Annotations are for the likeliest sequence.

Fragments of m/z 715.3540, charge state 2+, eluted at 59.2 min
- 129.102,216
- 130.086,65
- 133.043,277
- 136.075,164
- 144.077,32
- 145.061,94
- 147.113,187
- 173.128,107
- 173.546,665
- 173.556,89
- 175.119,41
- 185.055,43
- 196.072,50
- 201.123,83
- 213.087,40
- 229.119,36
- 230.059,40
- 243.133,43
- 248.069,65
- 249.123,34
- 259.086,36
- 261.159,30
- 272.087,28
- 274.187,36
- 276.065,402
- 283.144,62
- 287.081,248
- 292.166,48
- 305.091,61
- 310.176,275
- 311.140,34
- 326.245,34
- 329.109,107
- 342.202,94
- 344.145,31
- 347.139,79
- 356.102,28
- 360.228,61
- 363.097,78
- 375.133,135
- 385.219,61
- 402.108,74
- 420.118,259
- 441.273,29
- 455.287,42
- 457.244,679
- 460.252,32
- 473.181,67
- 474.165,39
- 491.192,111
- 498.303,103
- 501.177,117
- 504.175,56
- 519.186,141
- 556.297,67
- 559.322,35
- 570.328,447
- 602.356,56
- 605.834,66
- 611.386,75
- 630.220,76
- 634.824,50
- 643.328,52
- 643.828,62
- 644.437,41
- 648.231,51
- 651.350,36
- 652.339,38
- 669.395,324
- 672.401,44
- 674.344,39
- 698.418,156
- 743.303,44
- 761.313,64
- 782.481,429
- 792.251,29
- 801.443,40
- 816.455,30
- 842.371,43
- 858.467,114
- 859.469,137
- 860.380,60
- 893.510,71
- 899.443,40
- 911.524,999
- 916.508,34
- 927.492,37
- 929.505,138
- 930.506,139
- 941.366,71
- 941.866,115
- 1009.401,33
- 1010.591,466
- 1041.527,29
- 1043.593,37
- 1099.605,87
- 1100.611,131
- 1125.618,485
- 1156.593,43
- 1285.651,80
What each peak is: 129.102 is y1-H2O, 130.086 is y1-NH3, 133.043 is imm(C(cam)), 136.075 is imm(Y), 145.061 is b2, 147.113 is y1, 201.123 is internal VE-CO, 229.119 is internal VE, 230.059 is internal SC(cam)-H2O, 243.133 is internal EL, 248.069 is internal SC(cam), 261.159 is internal IF, 276.065 is internal C(cam)D, 283.144 is internal FY-CO, 287.081 is b3-H2O, 292.166 is y2-H2O, 305.091 is b3, 310.176 is y2, 311.140 is internal FY, 326.245 is internal LVI, 342.202 is internal VEL, 344.145 is internal DVE, 360.228 is internal VIF, 363.097 is internal SC(cam)D, 375.133 is internal C(cam)DV, 402.108 is b4-H2O, 420.118 is b4, 441.273 is internal VELV, 455.287 is internal ELVI, 457.244 is y3, 491.192 is a5, 501.177 is b5-H2O, 504.175 is internal C(cam)DVE, 519.186 is b5, 570.328 is y4, 630.220 is b6-H2O, 643.328 is y10++, 643.828 is y10++ iso1, 648.231 is b6, 669.395 is y5, 743.303 is b7-H2O, 761.313 is b7, 782.481 is y6, 842.371 is b8-H2O, 860.380 is b8, 893.510 is y7-H2O, 911.524 is y7, 1010.591 is y8, 1125.618 is y9, 1285.651 is y10
Leading candidate: GSC(cam)DVELVIFYK (0.99)
Chemical formula: C65H100N14O20S
Matched intensity: 69%
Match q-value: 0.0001
Species: Mus musculus
Neutral mass: 1428.693 Da

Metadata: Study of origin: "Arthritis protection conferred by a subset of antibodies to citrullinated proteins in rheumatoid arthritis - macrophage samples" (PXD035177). Organism: Mus musculus. Conditions of this sample: material: macrophage protein extract; treatment: LPS stimulation overnight; dose: 500 ng/ml LPS; extract: immunoprecipitation with biotinylated monoclonal antibody. For digestion, trypsin was used. Setup: Orbitrap Fusion Lumos, HCD.